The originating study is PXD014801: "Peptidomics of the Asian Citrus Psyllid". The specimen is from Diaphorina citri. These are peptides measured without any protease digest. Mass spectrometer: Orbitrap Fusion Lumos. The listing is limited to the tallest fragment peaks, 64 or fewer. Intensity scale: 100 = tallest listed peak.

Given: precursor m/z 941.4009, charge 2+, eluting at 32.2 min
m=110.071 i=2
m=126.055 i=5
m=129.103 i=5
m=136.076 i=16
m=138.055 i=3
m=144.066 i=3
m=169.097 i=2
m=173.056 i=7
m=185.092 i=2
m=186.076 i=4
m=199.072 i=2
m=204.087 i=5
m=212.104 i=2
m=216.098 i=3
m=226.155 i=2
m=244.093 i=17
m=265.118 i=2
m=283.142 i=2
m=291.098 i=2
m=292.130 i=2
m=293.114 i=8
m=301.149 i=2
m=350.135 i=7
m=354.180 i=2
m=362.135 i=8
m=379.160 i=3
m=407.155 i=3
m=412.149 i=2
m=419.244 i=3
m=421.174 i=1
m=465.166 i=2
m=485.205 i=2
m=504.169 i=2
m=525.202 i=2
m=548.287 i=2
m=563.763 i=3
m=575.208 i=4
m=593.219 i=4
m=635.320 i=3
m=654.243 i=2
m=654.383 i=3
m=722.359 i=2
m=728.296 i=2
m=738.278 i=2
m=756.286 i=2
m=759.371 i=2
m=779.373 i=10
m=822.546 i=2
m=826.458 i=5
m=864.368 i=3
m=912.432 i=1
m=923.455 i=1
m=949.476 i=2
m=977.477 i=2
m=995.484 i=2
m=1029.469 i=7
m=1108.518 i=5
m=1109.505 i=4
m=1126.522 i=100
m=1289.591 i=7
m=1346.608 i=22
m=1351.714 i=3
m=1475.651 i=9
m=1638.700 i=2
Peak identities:
| m/z | ion |
|---|---|
| 419.244 | y3 +RLM |
| 548.287 | y4 +E |
| 635.320 | y5 +S |
| 722.359 | y6 +S |
| 779.373 | y7 +G |
| 1029.469 | y9 +SY |
| 1126.522 | y10 +P |
| 563.763 | y10++ |
| 1289.591 | y11 +Y |
| 1346.608 | y12 +G |
| 1475.651 | y13 +E |
| 1638.700 | y14 +Y |
| 173.056 | b2 +DG |
| 244.093 | b3 +A |
| 407.155 | b4 +Y |
| 593.219 | b6 +EG |
| 756.286 | b7 +Y |
| 1108.518 | y10-H2O |
| 1109.505 | y10-NH3 |
| 575.208 | b6-H2O |
| 738.278 | b7-H2O |
| 216.098 | a3 |
| 379.160 | a4 |
| 185.092 | PS internal |
| 265.118 | YE-CO internal |
| 292.130 | GAY internal |
| 293.114 | YE internal |
| 350.135 | YEG internal |
| 421.174 | GAYE internal |
| 136.076 | imm Y |
What it could be:
* DGAYEGYPSYGSSERLM | 99%
PTMs: none
Calculated mass: 1880.7887 Da
Backbone bonds with an ion: 12 of 16
Source protein: Uncharacterized protein LOC103523241 (LOC103523241, A0A1S3DSU7)
Position in protein: 152-168
Observed mass: 1880.787 Da
Order not shown by the fragments: D1-G2, S9-Y10, R15-M17